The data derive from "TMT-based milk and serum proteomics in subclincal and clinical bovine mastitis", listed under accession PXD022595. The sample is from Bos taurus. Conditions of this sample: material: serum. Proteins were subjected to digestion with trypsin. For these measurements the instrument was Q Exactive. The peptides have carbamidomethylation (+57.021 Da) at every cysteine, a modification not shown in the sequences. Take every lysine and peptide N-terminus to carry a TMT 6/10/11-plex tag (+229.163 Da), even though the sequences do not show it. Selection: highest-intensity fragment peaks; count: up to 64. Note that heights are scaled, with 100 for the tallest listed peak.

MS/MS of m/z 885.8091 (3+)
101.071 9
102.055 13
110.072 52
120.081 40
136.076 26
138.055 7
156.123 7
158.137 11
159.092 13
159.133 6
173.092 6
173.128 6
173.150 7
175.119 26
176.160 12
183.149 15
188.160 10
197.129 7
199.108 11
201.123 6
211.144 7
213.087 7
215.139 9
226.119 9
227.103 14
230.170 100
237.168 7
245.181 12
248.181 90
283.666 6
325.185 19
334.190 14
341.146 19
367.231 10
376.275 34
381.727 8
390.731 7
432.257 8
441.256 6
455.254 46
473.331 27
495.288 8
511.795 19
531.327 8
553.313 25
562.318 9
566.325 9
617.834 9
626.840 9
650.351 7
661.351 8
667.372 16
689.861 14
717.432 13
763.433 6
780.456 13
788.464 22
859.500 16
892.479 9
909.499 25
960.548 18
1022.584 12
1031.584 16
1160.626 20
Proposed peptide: HQATLELTESGVEATAASVVSVAR
Confidence: 99%
Modified residues: only the fixed ones
Elemental formula: C110[13C]4H192N31[15N]O40
Error: -0.9 ppm
Share of listed intensity explained: 62%
Cleavages seen: 18 of 23
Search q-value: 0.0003
From protein: Serpin family G member 1 (SERPING1, A0AAA9TZ37)
Precursor neutral mass: 2654.405 Da
Residues the ladder does not order: S10-V12, S18-V19, S21-A23
Fragment assignments:
* 175.119 = y1
* 432.257 = y4
* 531.327 = y5
* 717.432 = y7
* 788.464 = y8
* 859.500 = y9
* 960.548 = y10
* 1031.584 = y11
* 1160.626 = y12
* 367.231 = b1
* 495.288 = b2
* 566.325 = b3
* 283.666 = b3^2
* 667.372 = b4
* 334.190 = b4^2
* 780.456 = b5
* 390.731 = b5^2
* 909.499 = b6
* 455.254 = b6^2
* 1022.584 = b7
* 511.795 = b7^2
* 562.318 = b8^2
* 626.840 = b9^2
* 650.351 = b4-NH3
* 325.185 = b4-H2O^2
* 763.433 = b5-NH3
* 381.727 = b5-H2O^2
* 892.479 = b6-NH3
* 553.313 = b8-H2O^2
* 617.834 = b9-H2O^2
* 661.351 = b10-H2O^2
* 689.861 = b11-H2O^2
* 173.092 = AT internal
* 197.129 = TL-H2O internal
* 215.139 = TL internal
* 101.071 = imm. Q
* 102.055 = imm. E
* 110.072 = imm. H
* 230.170 = cleaved tag